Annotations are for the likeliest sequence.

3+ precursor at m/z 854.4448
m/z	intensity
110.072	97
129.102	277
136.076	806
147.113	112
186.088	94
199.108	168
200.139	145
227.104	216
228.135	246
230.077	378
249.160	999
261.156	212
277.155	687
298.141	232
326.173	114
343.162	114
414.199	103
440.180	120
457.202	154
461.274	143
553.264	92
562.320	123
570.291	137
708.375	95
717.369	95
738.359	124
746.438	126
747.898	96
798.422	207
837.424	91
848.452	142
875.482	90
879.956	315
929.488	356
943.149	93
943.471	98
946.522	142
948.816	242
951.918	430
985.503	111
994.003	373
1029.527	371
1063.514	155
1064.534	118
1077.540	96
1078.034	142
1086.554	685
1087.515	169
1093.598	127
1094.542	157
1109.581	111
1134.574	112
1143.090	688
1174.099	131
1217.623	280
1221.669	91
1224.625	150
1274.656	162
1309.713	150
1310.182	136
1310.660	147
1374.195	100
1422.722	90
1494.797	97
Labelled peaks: 147.11: y1 +K, 261.16: y2 +N, 461.27: y4 +SI, 562.32: y5 +T, 746.44: y7 +AL, 875.48: y8 +E, 946.52: y9 +A, 1093.60: y10 +F, 1221.67: y11 +K, 1494.80: y14 +GTD, 747.90: y14^2, 798.42: y15^2 +T, 879.96: y16^2 +Y, 929.49: y17^2 +V, 994.00: y18^2 +E, 1029.53: y19^2 +A, 1086.55: y20^2 +N, 1143.09: y21^2 +I, 1224.63: y22^2 +Y, 277.16: b2 +LY, 1094.54: b20^2, 129.10: y1-H2O, 985.50: y18-NH3^2, 1077.54: y20-H2O^2, 1078.03: y20-NH3^2, 1134.57: y21-NH3^2, 249.16: a2, 848.45: parent-H2O^3, 186.09: int. NA, 200.14: int. IN-CO, 228.14: int. IN, 414.20: int. NAEV, 136.08: imm Y
Possible identities:
* LYINAEVYTGTDKFAEALTSINK | almost certain, 99%
PTMs: none
Chemical formula: C116H181N27O38
Monoisotopic mass: 2560.3061 Da
Error: +2.5 ppm
Matched intensity: 64%
Cleavages seen: 19 of 22
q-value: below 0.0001
From protein: RagB/SusD domain-containing protein (Celly_2430, F0RHI1)
Residues: 229-251
Organism: Cellulophaga lytica
Order not shown by the fragments: G10-D12, A17-L18

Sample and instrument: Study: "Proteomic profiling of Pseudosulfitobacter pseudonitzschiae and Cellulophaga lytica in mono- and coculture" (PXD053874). The study's record names Cellulophaga lytica and Pseudosulfitobacter pseudonitzschiae. The sample: material: cells from agar colonies; medium: RMAR agar (1.2% agar). Cleavage enzyme: trypsin. Instrument used: Orbitrap Exploris 480. Fragmentation used: HCD.